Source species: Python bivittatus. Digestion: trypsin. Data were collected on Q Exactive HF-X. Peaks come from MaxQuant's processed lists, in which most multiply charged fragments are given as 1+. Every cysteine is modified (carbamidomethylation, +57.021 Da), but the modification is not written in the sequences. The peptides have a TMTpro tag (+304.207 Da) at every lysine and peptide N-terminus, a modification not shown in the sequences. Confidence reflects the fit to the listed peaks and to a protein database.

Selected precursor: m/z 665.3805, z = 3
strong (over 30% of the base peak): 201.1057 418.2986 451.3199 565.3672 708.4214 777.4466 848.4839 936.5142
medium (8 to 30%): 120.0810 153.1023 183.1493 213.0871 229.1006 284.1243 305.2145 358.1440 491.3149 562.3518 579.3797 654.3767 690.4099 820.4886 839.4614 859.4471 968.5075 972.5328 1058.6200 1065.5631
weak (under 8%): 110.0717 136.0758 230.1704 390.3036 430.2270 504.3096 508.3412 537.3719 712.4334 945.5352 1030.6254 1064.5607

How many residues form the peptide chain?
The peptide has 12 residues.

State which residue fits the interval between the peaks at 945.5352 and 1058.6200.
A difference of 113.0848 is observed; it matches leucine or isoleucine (L/I), residue mass 113.0841.

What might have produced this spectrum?
LFPDAPLPMEQK
Confidence in the match: 99%
Competing matches: -

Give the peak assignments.
- 451.3199: y1
- 579.3797: y2
- 708.4214: y3
- 839.4614: y4
- 936.5142: y5
- 418.2986: b1
- 565.3672: b2
- 777.4466: b4
- 848.4839: b5
- 945.5352: b6
- 1058.6200: b7
- 562.3518: y2-NH3
- 690.4099: y3-H2O
- 390.3036: a1
- 537.3719: a2
- 820.4886: a5
- 1030.6254: a7
- 201.1057: internal PM-CO
- 213.0871: internal PD
- 229.1006: internal PM
- 284.1243: internal PDA
- 358.1440: internal PME
- 120.0810: imm. F
- 305.2145: tag ion

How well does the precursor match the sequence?
The calculated m/z equals 665.3807; accordingly, the error equals -0.3 ppm.

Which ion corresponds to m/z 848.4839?
The peak at m/z 848.4839 is b5: the first 5 residues (LFPDA), charge 1+.

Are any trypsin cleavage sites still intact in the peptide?
Zero missed sites.

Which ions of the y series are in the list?
y1, y2, y3, y4 and y5.